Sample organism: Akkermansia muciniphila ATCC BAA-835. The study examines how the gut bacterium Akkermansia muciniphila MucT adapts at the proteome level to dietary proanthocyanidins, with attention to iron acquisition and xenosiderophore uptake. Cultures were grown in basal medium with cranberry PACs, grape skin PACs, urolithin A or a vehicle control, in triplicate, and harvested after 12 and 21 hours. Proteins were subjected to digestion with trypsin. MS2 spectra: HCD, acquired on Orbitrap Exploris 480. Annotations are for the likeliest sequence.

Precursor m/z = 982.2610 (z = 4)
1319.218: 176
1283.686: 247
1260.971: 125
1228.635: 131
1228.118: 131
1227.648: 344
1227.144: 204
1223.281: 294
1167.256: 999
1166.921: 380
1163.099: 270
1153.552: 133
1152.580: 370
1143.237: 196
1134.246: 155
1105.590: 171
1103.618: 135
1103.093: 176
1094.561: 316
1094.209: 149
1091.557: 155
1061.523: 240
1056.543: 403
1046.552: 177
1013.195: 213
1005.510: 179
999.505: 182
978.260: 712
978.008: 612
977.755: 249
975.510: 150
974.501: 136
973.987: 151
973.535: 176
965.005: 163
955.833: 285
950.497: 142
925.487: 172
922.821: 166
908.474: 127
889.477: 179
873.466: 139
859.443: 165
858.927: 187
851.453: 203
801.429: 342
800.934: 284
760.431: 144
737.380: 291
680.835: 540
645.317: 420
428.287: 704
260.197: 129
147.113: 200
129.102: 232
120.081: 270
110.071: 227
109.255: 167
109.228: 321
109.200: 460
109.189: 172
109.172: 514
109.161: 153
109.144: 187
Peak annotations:
1167.256  b33+++ M+1
978.260  prec-NH3++++ M+1
428.287  y4
978.008  prec-NH3++++
680.835  b12++
645.317  b11++
1166.921  b33+++
1152.580  b10
1227.648  y24++ M+1
801.429  b14++
737.380  b13++
955.833  b26+++
120.081  imm. F
1163.099  y23++
977.755  prec-H2O++++
1283.686  y25++
1061.523  y11
129.102  y1-H2O
110.071  imm. H
1013.195  b28+++
1227.144  y24++
147.113  y1
1143.237  b32+++
858.927  b15++
999.505  y20++
889.477  y9
1005.510  b9
1319.218  y26++
925.487  y27+++
1105.590  y22++
922.821  b25+++
965.005  b17++
1094.209  b31+++
760.431  y8
873.466  y18++
974.501  y28+++
260.197  y2
908.474  b16++
Peptide: ESLRYGAEVFHALKDVLHDRGLSTAVGDEGGFAPALK
Match probability: 0.99
Other contenders: none
Formula: C175H273N49O54
Calculated mass: 3925.0122 Da
Precursor mass error: +0.7 ppm
Intensity explained: 66%
Bonds covered: 19 of 36
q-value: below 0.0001
Neutral mass: 3925.015 Da
Stretches of unproven order: E1-V9, H18-D19, R20-A25, G27-D28, P34-A35